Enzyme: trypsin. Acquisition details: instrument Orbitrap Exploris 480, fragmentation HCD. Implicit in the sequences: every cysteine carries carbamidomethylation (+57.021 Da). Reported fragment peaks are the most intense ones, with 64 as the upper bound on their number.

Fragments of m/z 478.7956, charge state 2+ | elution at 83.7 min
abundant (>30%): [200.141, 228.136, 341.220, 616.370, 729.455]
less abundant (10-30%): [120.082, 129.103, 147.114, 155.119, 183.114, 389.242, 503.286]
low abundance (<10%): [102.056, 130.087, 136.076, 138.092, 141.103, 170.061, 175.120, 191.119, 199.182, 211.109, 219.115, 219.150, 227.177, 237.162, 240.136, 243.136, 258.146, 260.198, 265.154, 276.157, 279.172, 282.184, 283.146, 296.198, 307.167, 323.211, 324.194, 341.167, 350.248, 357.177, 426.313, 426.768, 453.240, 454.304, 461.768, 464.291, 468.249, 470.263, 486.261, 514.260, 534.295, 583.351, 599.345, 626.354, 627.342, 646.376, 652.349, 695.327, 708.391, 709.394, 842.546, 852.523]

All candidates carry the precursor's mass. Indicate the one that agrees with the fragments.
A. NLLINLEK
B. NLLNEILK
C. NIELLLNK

A
How many b and y ions match? 10 for A, 7 for B and 7 for C.

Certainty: 0.99
Peak annotations: 102.06 immonium E, 129.10 y1-H2O, 130.09 y1-NH3, 147.11 y1, 199.18 int LL-CO, 200.14 a2, 211.11 b2-NH3, 227.18 int LL, 228.14 b2, 243.14 int LE, 258.15 y2-H2O, 276.16 y2, 323.21 b3-H2O, 324.19 b3-NH3, 341.22 b3, 357.18 int NLE, 389.24 y3, 426.31 a4, 454.30 b4, 470.26 int INLE, 486.26 y4-NH3, 503.29 y4, 599.35 y5-NH3, 616.37 y5, 729.46 y6, 842.55 y7